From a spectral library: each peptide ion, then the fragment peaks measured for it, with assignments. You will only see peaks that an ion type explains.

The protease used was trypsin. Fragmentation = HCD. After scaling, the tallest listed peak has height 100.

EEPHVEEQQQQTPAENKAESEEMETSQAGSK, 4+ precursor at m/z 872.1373
169.097 ... 7.2 [int. PA]
231.097 ... 7.6 [a(2)]
235.118 ... 17.3 [int. PH]
241.082 ... 9.8 [b(2)-H2O]
257.124 ... 9.4 [int. QQ]
291.166 ... 15.3 [y(3)]
298.139 ... 7.3 [int. PAE]
362.202 ... 15.2 [y(4)]
463.229 ... 7.8 [int. EPHV]
475.194 ... 9.8 [b(4)-H2O]
493.203 ... 10.7 [b(4)]
540.277 ... 7.6 [int. PAENK]
553.741 ... 13.3 [b(9)^2]
574.259 ... 7.3 [b(5)-H2O]
577.293 ... 19.8 [y(6)]
592.271 ... 15.6 [b(5)]
617.769 ... 9.5 [b(10)^2]
674.969 ... 7.6 [y(19)^3]
675.304 ... 14.5 [y(19)^3 13C]
678.340 ... 27.6 [y(7)]
681.797 ... 12.3 [b(11)^2]
703.303 ... 13.7 [b(6)-H2O]
720.330 ... 7.2 [int. PHVEEQ]
721.312 ... 11.3 [b(6)]
723.316 ... 11.1 [b(12)-H2O^2]
723.813 ... 13.6 [b(12)-NH3^2]
732.321 ... 40.0 [b(12)^2]
807.380 ... 24.3 [y(8)]
832.343 ... 12.6 [b(7)-H2O]
850.039 ... 7.8 [b(22)^3]
850.359 ... 17.3 [b(7)]
863.377 ... 13.1 [y(16)^2]
867.633 ... 26.8 [precursor-H2O^4]
867.883 ... 46.7 [precursor-NH3^4]
868.132 ... 49.7 [precursor-NH3^4 13C]
938.423 ... 22.3 [y(9)]
960.407 ... 10.9 [b(8)-H2O]
978.413 ... 19.3 [b(8)]
1011.947 ... 100.0 [y(19)^2]
1062.470 ... 27.6 [y(20)^2]
1067.460 ... 11.6 [y(10)]
1106.473 ... 14.4 [b(9)]
1126.498 ... 13.3 [y(21)^2]
1234.528 ... 9.5 [b(10)]
1283.537 ... 11.2 [y(12)]
1412.587 ... 7.1 [y(13)]
1483.624 ... 7.3 [y(14)]
How sure: high, 99%